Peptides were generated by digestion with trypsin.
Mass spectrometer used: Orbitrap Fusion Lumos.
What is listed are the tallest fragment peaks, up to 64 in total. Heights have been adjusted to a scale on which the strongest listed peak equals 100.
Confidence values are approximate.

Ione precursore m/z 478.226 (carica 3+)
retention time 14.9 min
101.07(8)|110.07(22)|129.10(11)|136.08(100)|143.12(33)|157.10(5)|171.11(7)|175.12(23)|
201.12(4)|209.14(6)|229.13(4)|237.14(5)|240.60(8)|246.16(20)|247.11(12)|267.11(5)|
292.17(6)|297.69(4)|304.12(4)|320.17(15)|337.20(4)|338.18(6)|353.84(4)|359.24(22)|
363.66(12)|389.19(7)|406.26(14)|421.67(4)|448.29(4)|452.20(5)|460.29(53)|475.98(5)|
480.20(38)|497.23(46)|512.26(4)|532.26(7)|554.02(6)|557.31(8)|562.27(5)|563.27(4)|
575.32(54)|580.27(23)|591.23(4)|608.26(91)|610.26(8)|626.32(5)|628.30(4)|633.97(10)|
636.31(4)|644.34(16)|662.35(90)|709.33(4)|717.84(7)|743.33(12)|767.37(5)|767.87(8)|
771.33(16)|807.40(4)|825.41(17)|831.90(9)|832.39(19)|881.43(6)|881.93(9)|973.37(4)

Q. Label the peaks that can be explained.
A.
* 175.12 = y1 +R
* 246.16 = y2 +A
* 359.24 = y3 +L
* 460.29 = y4 +T
* 575.32 = y5 +D
* 662.35 = y6 +S
* 825.41 = y7 +Y
* 320.17 = b2 +RY
* 480.20 = b3 +C(cam)
* 240.60 = b3(2+)
* 608.26 = b4 +Q
* 771.33 = b5 +Y
* 229.13 = y2-NH3
* 557.31 = y5-H2O
* 644.34 = y6-H2O
* 807.40 = y7-H2O
* 591.23 = b4-NH3
* 292.17 = a2
* 452.20 = a3
* 580.27 = a4
* 743.33 = a5
* 304.12 = int. SDT
* 101.07 = imm. Q
* 136.08 = imm. Y

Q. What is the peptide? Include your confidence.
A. RYC(cam)QYSDTLAR
Chance of being right: 0.99
Lower-ranked matches: nothing close

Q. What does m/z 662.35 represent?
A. m/z: 662.35 | Ion: y6 | Description: the last 6 residues (SDTLAR), charge 1+

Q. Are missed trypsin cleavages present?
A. 1 skipped, after R1.

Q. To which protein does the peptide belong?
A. Lysozyme-like protein 4 (LYZL4, Q96KX0), residues 129 to 139.